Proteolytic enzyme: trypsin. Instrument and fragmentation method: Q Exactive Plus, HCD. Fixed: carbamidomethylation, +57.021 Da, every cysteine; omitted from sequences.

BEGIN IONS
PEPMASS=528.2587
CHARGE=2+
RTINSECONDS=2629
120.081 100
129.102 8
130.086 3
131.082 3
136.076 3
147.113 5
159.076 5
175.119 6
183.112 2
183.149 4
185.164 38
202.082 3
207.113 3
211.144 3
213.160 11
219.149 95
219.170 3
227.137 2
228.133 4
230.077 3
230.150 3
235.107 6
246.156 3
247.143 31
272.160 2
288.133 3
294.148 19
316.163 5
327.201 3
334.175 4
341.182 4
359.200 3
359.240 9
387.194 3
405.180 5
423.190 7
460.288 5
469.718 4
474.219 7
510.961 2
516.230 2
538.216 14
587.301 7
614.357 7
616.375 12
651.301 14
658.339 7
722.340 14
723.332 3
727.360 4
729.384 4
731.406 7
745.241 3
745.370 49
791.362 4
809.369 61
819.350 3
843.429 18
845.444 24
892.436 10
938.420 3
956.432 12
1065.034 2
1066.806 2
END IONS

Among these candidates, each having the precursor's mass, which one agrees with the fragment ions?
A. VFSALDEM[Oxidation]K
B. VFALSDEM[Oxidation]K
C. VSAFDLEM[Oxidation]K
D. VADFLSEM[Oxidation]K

Select A (VFSALDEM[Oxidation]K). Totals of matched b and y ions: 10 for A, 7 for B, 5 for C and 4 for D.

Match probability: 0.99
Identified fragments:
ion	m/z
imm. F	120.081
a2+	219.149
y7+	809.369
y7-CH4SO+	745.370
b2+	247.143
y2+	294.148
y4+	538.216
y5+	651.301
y6+	722.340
y8+	956.432
y8-CH4SO+	892.436
y1-H2O+	129.102
y3+	423.190
y4-CH4SO+	474.219
y6-CH4SO+	658.339
y5-CH4SO+	587.301
FS internal	235.107
b3-H2O+	316.163
y3-H2O+	405.180
SA internal	159.076
y1+	147.113
y7-H2O+	791.362
b3+	334.175
y8-H2O++	469.718
FS-CO internal	207.113
y2-CH4SO+	230.150
SA-CO internal	131.082
y8-H2O+	938.420
y1-NH3+	130.086
SAL internal	272.160